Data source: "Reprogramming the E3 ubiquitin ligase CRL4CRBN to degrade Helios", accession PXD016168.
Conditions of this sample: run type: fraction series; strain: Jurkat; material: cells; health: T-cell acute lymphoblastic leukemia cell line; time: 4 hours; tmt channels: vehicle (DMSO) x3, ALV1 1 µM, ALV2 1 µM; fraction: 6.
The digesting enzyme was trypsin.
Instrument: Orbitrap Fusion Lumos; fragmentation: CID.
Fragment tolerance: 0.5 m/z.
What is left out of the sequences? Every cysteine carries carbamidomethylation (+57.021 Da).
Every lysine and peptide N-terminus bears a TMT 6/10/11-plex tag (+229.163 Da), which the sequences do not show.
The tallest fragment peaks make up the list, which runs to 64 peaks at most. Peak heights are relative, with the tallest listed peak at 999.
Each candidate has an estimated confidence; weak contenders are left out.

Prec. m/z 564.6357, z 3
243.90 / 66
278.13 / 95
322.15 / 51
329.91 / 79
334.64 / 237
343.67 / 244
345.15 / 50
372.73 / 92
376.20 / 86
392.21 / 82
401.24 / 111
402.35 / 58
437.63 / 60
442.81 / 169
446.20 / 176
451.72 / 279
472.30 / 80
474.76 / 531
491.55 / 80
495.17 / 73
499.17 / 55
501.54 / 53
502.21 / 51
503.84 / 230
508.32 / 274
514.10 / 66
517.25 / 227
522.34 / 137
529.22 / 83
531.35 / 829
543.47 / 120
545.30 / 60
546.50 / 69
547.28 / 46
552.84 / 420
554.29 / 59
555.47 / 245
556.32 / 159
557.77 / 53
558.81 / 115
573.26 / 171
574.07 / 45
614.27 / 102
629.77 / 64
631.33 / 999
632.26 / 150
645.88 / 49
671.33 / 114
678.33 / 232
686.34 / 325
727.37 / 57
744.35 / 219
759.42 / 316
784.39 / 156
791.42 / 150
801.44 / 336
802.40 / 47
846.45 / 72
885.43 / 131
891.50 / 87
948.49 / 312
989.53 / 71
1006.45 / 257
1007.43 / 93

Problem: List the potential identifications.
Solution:
1. NQTIDFLNDNIR (prob. 99%)

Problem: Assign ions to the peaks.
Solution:
mz,ion
372.73,y6 2+
446.20,y7 2+
472.30,b2
474.76,b6 2+
499.17,y4-H2O
503.84,y8 2+
517.25,y4
522.34,b7-H2O 2+
531.35,b7 2+
545.30,a3
558.81,precursor-H2O 3+
573.26,b3
574.07,b3 M+1
614.27,y5-NH3
631.33,y5
632.26,y5 M+1
645.88,b9 2+
686.34,b4
727.37,y6-NH3
744.35,y6
759.42,b11 2+
784.39,b5-NH3
801.44,b5
802.40,b5 M+1
891.50,y7
948.49,b6
1006.45,y8
1007.43,y8 M+1

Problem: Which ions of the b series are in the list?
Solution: b2, b3, b4, b5, b6, b7, b9 and b11.

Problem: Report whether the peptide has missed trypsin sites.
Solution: None present.

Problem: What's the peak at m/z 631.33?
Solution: Ion: y5. m/z: 631.33. Corresponds to the last 5 residues (NDNIR), charge 1+.